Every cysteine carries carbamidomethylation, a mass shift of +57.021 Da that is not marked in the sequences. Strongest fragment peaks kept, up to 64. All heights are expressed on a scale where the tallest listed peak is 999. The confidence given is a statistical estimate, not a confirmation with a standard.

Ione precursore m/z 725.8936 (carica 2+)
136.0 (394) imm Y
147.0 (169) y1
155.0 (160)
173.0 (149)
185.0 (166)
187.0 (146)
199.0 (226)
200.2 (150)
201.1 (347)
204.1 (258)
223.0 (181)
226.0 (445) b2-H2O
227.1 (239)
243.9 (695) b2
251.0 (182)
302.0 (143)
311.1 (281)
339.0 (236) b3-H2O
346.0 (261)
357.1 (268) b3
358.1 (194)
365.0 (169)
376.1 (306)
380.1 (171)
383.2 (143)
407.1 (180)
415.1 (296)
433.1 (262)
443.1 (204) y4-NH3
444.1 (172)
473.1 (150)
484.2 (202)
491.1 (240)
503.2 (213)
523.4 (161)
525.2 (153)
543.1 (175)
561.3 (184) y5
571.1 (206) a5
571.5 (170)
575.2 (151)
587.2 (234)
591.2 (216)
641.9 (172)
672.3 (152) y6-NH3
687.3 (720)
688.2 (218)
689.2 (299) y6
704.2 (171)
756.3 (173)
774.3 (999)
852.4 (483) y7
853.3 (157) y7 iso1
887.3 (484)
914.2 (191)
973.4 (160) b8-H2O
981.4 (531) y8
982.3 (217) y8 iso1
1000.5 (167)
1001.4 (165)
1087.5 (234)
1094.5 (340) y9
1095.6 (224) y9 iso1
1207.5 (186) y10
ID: ENLIEYQTSLIK
Assignment confidence: almost certain
Other candidates: none
Modified residues: none
Formula: C65H107N15O22
Theoretical neutral mass: 1449.7715 Da
Matched intensity: 34%
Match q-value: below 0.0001
From protein: MscS Mechanosensitive ion channel (Tery_4456, Q10WD1)
Location: 94-105
Stretches of unproven order: E1-N2, T8-I11

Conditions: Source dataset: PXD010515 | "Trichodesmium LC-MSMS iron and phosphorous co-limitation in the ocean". Material from Trichodesmium erythraeum IMS101 was analysed. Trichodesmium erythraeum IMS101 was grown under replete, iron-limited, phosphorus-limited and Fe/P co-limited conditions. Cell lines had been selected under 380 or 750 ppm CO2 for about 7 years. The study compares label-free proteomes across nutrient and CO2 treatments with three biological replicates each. Digestion enzyme: trypsin. Run on Orbitrap Fusion. Fragment masses are of low resolution, good to about 0.5 m/z.